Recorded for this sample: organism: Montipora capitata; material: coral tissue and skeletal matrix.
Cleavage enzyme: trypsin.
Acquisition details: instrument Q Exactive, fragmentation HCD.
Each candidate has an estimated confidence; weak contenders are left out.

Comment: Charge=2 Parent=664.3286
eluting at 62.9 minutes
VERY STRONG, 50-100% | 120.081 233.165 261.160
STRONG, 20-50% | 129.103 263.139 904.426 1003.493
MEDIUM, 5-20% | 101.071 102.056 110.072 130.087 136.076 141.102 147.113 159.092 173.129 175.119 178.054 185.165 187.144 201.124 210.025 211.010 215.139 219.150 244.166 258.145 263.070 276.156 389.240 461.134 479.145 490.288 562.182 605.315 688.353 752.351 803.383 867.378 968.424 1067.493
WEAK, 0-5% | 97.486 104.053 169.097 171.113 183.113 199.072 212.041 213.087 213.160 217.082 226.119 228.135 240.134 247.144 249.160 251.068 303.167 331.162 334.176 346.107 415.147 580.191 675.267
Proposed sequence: LFVTDM(ox)DTIEK (99%)
Share of listed intensity explained: 74%; Bonds covered: 9 of 10; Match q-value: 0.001; Observed mass: 1326.643 Da; Peptide ends: one end was not made by the enzyme; Stretches of unproven order: L1-F2
Identified fragments: 102.056 = E immonium; 104.053 = M immonium; 120.081 = F immonium; 129.103 = y1-H2O; 130.087 = y1-NH3; 147.113 = y1; 173.129 = int VT-CO; 183.113 = int VT-H2O; 187.144 = int TI-CO; 199.072 = int TD-H2O; 201.124 = int VT; 215.139 = int TI; 217.082 = int TD; 219.150 = int FV-CO; 233.165 = a2; 247.144 = int FV; 258.145 = y2-H2O; 261.160 = b2; 263.070 = int DM(ox); 276.156 = y2; 389.240 = y3; 479.145 = int TDM(ox)D; 490.288 = y4; 605.315 = y5; 688.353 = y6-CH4SO; 752.351 = y6; 803.383 = y7-CH4SO; 867.378 = y7; 904.426 = y8-CH4SO; 968.424 = y8; 1003.493 = y9-CH4SO; 1067.493 = y9